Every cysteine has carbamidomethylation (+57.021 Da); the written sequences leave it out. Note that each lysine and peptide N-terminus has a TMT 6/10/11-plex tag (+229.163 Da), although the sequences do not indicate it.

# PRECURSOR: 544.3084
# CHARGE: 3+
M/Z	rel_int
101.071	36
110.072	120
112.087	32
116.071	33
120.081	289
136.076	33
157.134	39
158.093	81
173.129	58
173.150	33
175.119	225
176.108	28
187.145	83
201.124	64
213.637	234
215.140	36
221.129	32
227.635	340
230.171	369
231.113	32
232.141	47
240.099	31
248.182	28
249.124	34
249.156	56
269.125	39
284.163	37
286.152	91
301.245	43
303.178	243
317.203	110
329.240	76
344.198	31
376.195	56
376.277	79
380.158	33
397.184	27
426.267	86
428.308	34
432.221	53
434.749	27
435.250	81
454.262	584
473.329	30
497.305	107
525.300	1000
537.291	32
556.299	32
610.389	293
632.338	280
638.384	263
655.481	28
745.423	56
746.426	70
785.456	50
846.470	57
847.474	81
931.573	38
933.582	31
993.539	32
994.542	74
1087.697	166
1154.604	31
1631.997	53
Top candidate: SHAIFTISLEQR
ID confidence: 0.55
Also possible: SHAIFTISIEQR (0.40)
Mass alone cannot separate the I and L versions.
Precursor neutral mass: 1629.903 Da
Identified fragments (first sequence):
b3	525.300
b2	454.262
tag ion	230.171
b2++	227.635
a4	610.389
immonium F	120.081
y5	632.338
b4	638.384
y2	303.178
y1	175.119
immonium H	110.072
b1	317.203
a3	497.305
y2-NH3	286.152
a2	426.267
int. TI-CO	187.145
y1-NH3	158.093
int. IS	201.124
int. IS-CO	173.129
y7	846.470
y6	745.423
y3	432.221
b5	785.456
immonium Q	101.071
int. TI	215.140
int. FT	249.124
immonium R-NH3	112.087
int. FT-CO	221.129
int. FT-H2O	231.113
y8	993.539
b6-H2O++	434.749

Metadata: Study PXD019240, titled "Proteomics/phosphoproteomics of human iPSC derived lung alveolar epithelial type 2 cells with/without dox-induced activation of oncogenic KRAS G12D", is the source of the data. The sample under study is from Homo sapiens. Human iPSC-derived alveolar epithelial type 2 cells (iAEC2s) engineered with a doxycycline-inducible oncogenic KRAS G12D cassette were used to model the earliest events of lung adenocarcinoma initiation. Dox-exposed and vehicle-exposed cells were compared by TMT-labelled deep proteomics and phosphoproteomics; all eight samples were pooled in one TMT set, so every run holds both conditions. Conditions of this sample: strain: iPSC line with NKX2-1 GFP and SFTPC tdTomato reporters; material: iPSC-derived alveolar epithelial type 2 cells; genotype: doxycycline-inducible KRAS G12D in AAVS1; extract: whole proteome; tmt mix: doxycycline vs vehicle. Cleaved with trypsin. Instrument: Q Exactive HF-X. These are deconvoluted peaks, so an ion of higher charge, the precursor included, can appear at its 1+ m/z.